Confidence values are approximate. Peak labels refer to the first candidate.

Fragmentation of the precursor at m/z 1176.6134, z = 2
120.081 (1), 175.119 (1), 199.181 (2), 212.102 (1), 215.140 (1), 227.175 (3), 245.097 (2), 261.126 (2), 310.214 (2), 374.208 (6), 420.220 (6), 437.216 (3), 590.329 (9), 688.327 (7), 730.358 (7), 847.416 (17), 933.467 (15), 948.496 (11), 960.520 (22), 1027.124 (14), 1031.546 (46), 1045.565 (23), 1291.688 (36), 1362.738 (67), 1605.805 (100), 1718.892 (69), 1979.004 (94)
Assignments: y15 at 1605.805, y18 at 1979.004, y16 at 1718.892, y13 at 1362.738, y10 at 1031.546, y12 at 1291.688, y9 at 960.520, y8 at 847.416, y6 at 590.329, int PYLNEA at 688.327, b3 at 374.208, y4 at 420.220, b2 at 227.175, b3-CH4SO at 310.214, int M[Oxidation]P at 245.097, a2 at 199.181, int LM[Oxidation] at 261.126, y1 at 175.119, immonium F at 120.081
Candidates: {"LLM[Oxidation]PYLNEAIFALQEGISSAR": "probable"}
Modified residues: oxidation on M3
Calculated mass: 2351.2195 Da
Bond coverage: 12 of 20
Organism: Toxoplasma gondii

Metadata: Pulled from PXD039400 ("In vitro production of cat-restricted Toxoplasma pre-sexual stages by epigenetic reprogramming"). The study covers Homo sapiens and Toxoplasma gondii RH. The sample: strain: RH AP2XII-1 mAID / AP2XI-2 mAID; material: infected human foreskin fibroblast cells; genotype: AP2XII-1 and AP2XI-2 conditional double knockdown (auxin-inducible degron); treatment: indole-3-acetic acid (AP2 depletion); time: 48 h; medium: DMEM with 10% fetal bovine serum. Digestion enzyme: trypsin. Acquired on Q Exactive HF.